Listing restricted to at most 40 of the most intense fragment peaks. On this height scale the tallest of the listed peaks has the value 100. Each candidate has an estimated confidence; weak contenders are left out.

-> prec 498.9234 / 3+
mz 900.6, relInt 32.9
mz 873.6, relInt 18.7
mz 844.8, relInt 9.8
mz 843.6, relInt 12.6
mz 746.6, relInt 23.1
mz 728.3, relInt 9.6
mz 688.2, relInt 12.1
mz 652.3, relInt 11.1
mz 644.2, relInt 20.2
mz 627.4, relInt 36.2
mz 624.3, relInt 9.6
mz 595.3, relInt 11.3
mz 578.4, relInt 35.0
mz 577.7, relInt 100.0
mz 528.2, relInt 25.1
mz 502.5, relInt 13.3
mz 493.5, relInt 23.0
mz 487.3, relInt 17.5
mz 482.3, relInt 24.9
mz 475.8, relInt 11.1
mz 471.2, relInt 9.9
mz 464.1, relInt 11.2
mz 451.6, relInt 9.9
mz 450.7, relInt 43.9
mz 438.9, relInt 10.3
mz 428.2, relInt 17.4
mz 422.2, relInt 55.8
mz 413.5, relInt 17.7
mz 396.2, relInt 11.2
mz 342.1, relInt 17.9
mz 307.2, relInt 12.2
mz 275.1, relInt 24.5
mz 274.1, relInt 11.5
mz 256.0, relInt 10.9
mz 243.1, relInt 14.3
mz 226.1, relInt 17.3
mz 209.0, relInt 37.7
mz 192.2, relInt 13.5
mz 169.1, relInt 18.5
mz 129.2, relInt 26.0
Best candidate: AHSDALGPDEVKGAK, 99%
Modifications: none
Elemental formula: C63H103N19O23
Precursor error: +0.6 ppm
Cleavages seen: 7 of 14
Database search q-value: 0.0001
Source protein: Transketolase (tkt, A0AAX3WE77)
Residues: 281-295
Protein's organism: Methylorubrum extorquens
Precursor neutral mass: 1493.748 Da
Order taken from the database: A1-H2, S3-A5, D9-E10, V11-K12, G13-K15
Peak labels:
mz 900.6, relInt 32.9, ann y9
mz 873.6, relInt 18.7, ann ?
mz 844.8, relInt 9.8, ann ?
mz 843.6, relInt 12.6, ann y8
mz 746.6, relInt 23.1, ann y7
mz 728.3, relInt 9.6, ann ?
mz 688.2, relInt 12.1, ann ?
mz 652.3, relInt 11.1, ann b7
mz 644.2, relInt 20.2, ann y13(2+)
mz 627.4, relInt 36.2, ann ?
mz 624.3, relInt 9.6, ann ?
mz 595.3, relInt 11.3, ann b6
mz 578.4, relInt 35.0, ann ?
mz 577.7, relInt 100.0, ann ?
mz 528.2, relInt 25.1, ann ?
mz 502.5, relInt 13.3, ann y5
mz 493.5, relInt 23.0, ann ?
mz 487.3, relInt 17.5, ann ?
mz 482.3, relInt 24.9, ann b5
mz 475.8, relInt 11.1, ann ?
mz 471.2, relInt 9.9, ann ?
mz 464.1, relInt 11.2, ann ?
mz 451.6, relInt 9.9, ann ?
mz 450.7, relInt 43.9, ann y9(2+)
mz 438.9, relInt 10.3, ann ?
mz 428.2, relInt 17.4, ann ?
mz 422.2, relInt 55.8, ann y8(2+)
mz 413.5, relInt 17.7, ann y8-H2O(2+)
mz 396.2, relInt 11.2, ann ?
mz 342.1, relInt 17.9, ann ?
mz 307.2, relInt 12.2, ann ?
mz 275.1, relInt 24.5, ann y3
mz 274.1, relInt 11.5, ann ?
mz 256.0, relInt 10.9, ann ?
mz 243.1, relInt 14.3, ann ?
mz 226.1, relInt 17.3, ann ?
mz 209.0, relInt 37.7, ann b2
mz 192.2, relInt 13.5, ann ?
mz 169.1, relInt 18.5, ann ?
mz 129.2, relInt 26.0, ann y1-H2O

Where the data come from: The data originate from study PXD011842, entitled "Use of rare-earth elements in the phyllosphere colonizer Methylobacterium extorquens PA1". The biological source of the sample is Methylorubrum extorquens PA1. Recorded for this sample: strain: PA1; material: bacterial cells; setting: in planta (Arabidopsis thaliana phyllosphere). Digestion enzyme: trypsin. The mass spectrometer used was Orbitrap Fusion, with HCD as the fragmentation method. The fragment scans are low resolution (about ±0.5 m/z).